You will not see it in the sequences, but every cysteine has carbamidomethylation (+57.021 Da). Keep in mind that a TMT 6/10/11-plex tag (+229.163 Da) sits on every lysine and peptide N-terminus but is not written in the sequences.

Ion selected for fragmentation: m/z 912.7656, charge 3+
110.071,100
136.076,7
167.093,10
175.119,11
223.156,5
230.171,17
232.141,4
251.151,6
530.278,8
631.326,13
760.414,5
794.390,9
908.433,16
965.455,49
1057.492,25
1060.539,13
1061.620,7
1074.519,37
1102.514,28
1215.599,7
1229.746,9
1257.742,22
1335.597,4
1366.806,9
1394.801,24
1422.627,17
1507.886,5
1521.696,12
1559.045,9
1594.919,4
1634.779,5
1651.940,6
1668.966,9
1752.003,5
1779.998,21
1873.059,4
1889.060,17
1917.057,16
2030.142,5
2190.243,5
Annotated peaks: [(175.119, "y1"), (760.414, "y6"), (1060.539, "y8"), (1335.597, "y10"), (1422.627, "y11"), (1521.696, "y12"), (1634.779, "y13"), (530.278, "b3"), (631.326, "b4"), (794.390, "b5"), (908.433, "b6"), (965.455, "b7"), (1102.514, "b8"), (1215.599, "b9"), (1074.519, "a8"), (223.156, "int. HL-28"), (251.151, "int. HL"), (110.071, "H immonium"), (136.076, "Y immonium"), (230.171, "whole tag")]
Best hit: NGETYNGHLVSCDNWMNINLR (firm)
Modified residues: only the fixed ones
Molecular formula: C113[13C]4H179N34[15N]O37S2
Calculated monoisotopic mass: 2735.2747 Da
Mass error: +0.1 ppm
Share of listed intensity explained: 63%
Bonds covered: 12 of 20
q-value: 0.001
Observed mass: 2735.275 Da
Stretches of unproven order: N1-E3, C12-D13, N14-W15, M16-L20

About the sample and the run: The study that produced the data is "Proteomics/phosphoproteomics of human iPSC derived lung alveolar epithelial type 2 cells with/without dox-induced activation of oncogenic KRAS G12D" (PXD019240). Species sampled: Homo sapiens. Digestion enzyme: trypsin. Instrument: Q Exactive HF-X. Multiply charged fragments may be listed at their singly charged m/z, since the data were charge-deconvoluted.